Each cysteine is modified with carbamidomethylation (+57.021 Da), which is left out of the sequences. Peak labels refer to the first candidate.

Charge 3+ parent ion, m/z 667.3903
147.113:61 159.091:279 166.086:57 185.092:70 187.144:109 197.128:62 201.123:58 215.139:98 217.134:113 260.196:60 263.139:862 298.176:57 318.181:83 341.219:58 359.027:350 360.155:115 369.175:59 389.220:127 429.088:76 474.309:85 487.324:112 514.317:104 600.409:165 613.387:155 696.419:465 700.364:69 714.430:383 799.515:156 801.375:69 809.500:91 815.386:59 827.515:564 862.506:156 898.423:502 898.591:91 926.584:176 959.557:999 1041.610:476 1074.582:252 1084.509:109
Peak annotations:
147.113: y1
187.144: y3²⁺
197.128: internal TL-H2O
201.123: internal VT
215.139: internal TL
260.196: y2
341.219: internal LGGL
360.155: internal DPF
487.324: y5
514.317: b4
600.409: y6
613.387: b5
696.419: b6-H2O
714.430: b6
799.515: a7
809.500: b7-H2O
827.515: b7
862.506: y8
898.591: a8
926.584: b8
959.557: y9
1041.610: b9
1074.582: y10
Proposed peptides:
#1 RPFLVTLVDPFDLGGLIK | near certain
PTMs: none
Elemental formula: C96H154N22O24
Bonds covered: 12 of 17
Protein match: RTA1 domain protein (SMACR_03520, A0A8S9A5E0)
Measured neutral mass: 1999.149 Da
Residues whose order the peaks leave open: R1-L4, F11-D12

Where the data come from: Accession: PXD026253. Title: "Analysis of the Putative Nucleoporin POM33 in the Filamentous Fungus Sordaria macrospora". Sample from Sordaria macrospora. For digestion, trypsin was used. Acquired on Q Exactive HF. These are deconvoluted peaks, so an ion of higher charge, the precursor included, can appear at its 1+ m/z.